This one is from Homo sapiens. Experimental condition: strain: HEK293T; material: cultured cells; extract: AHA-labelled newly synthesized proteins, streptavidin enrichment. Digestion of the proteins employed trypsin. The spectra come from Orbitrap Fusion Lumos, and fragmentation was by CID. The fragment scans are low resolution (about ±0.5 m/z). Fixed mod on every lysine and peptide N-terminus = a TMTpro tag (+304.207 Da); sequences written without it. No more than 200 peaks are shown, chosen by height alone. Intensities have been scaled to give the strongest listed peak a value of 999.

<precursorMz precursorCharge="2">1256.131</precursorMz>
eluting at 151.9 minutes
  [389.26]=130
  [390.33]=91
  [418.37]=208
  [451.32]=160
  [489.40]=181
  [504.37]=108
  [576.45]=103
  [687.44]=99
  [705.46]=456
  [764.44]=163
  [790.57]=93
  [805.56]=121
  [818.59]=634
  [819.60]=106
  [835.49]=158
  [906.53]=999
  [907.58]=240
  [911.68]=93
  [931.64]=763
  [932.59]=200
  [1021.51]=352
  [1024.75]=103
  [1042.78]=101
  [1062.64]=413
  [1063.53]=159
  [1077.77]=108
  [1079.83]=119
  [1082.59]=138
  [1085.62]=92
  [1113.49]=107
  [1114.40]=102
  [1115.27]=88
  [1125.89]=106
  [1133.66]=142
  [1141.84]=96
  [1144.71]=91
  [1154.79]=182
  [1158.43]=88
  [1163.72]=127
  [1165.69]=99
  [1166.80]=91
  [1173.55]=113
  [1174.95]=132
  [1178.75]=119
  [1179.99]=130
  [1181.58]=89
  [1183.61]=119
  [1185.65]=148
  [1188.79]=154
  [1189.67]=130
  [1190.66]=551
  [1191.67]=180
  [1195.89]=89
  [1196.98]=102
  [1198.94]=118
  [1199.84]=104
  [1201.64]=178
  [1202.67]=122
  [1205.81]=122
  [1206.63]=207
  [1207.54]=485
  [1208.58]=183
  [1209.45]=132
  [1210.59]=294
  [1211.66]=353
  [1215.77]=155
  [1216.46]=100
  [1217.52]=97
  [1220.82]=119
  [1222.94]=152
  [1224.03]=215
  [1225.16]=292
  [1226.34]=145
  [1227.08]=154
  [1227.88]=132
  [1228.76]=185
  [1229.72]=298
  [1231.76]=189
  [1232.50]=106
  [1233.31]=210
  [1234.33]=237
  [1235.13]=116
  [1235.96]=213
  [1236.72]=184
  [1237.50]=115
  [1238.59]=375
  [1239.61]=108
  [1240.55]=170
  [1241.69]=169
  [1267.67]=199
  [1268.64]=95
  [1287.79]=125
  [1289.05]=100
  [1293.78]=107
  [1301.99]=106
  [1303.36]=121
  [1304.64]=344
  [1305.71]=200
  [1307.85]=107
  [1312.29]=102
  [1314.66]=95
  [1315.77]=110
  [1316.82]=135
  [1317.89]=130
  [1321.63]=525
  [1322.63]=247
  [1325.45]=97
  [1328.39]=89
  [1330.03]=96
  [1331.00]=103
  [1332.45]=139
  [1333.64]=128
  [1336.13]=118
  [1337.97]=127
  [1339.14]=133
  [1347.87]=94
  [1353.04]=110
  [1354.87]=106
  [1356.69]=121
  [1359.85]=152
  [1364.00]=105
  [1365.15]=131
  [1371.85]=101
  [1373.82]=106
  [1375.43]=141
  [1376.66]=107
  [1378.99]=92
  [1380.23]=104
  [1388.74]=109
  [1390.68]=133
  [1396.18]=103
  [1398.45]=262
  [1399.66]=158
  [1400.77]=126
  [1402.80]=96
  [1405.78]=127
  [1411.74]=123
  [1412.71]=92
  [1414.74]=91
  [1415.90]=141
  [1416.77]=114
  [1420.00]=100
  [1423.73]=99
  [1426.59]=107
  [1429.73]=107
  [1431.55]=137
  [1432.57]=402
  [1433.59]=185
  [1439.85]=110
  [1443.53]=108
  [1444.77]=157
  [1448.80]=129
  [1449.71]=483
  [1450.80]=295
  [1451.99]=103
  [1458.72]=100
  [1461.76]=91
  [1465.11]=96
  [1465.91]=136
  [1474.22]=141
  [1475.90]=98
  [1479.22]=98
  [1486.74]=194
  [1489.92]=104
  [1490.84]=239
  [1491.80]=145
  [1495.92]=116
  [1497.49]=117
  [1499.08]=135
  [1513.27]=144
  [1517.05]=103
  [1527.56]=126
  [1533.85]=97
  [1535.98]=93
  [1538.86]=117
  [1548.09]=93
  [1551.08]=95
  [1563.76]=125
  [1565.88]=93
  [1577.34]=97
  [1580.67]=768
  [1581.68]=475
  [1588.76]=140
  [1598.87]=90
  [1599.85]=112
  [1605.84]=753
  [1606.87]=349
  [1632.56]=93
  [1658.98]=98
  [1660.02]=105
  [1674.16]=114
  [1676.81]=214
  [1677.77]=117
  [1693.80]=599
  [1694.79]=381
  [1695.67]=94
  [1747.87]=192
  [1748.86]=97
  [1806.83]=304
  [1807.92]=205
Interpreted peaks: 389.26 y(3) | 418.37 b(1) | 489.40 b(2) | 504.37 y(4) | 576.45 b(3) | 687.44 b(4)-H2O | 705.46 b(4) | 764.44 y(6) | 790.57 a(5) | 818.59 b(5) | 819.60 b(5) isotope | 835.49 y(7) | 906.53 y(8) | 907.58 y(8) isotope | 931.64 b(6) | 932.59 b(6) isotope | 1021.51 y(9) | 1062.64 b(7) | 1063.53 b(7) isotope | 1190.66 b(8) | 1191.67 b(8) isotope | 1207.54 y(10) | 1208.58 y(10) isotope | 1304.64 b(9) | 1305.71 b(9) isotope | 1321.63 y(11) | 1322.63 y(11) isotope | 1449.71 y(12) | 1450.80 y(12) isotope | 1490.84 b(10) | 1491.80 b(10) isotope | 1580.67 y(13) | 1581.68 y(13) isotope | 1605.84 b(11) | 1606.87 b(11) isotope | 1676.81 b(12) or y(14)-NH3 | 1693.80 y(14) | 1694.79 y(14) isotope | 1747.87 b(13) | 1748.86 b(13) isotope | 1806.83 y(15) | 1807.92 y(15) isotope
Candidate sequences:
- LASEILMQNWDAAMEDLTR | firm, 99%
Modified residues: only the fixed ones
Elemental formula: C102[13C]7H176N26[15N]2O35S2
Theoretical neutral mass: 2510.2470 Da
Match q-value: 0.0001
From protein: Eukaryotic translation initiation factor 3 subunit E (EIF3E, P60228)
Residues: 173-191
Taxon: Homo sapiens
Precursor neutral mass: 2510.247 Da